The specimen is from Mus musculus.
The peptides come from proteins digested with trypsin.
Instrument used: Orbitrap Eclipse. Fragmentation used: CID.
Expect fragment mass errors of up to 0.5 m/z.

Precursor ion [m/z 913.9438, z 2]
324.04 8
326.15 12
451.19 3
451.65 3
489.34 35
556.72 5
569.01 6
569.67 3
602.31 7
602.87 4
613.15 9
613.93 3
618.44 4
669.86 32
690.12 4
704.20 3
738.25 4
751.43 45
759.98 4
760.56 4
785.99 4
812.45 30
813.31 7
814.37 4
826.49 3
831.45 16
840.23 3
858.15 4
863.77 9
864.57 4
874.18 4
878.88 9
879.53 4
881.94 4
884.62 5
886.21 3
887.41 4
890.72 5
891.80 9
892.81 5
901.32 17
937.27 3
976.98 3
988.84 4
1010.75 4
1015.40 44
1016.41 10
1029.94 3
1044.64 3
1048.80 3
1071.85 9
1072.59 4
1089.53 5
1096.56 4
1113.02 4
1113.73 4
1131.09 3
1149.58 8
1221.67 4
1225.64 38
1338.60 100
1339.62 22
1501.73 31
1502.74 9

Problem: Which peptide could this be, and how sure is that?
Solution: (+304.21)-SSC(+57.02)VYNPIIYC(+57.02)F, 99%

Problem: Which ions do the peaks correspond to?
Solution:
326.15,y_2
451.19,a_2
489.34,y_3
602.31,y_4
738.25,b_4
812.45,y_6
813.31,y_6 isotope
901.32,b_5
1015.40,b_6
1016.41,b_6 isotope
1072.59,y_8-NH3
1089.53,y_8
1225.64,b_8
1338.60,b_9
1339.62,b_9 isotope
1501.73,b_10
1502.74,b_10 isotope

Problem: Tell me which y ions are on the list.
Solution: y2, y3, y4, y6 and y8.

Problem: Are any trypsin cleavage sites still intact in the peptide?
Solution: The peptide contains none.

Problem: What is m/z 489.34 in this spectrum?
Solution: Assignment for m/z 489.34: y_3, i.e. the last 3 residues (YCF), charge 1+.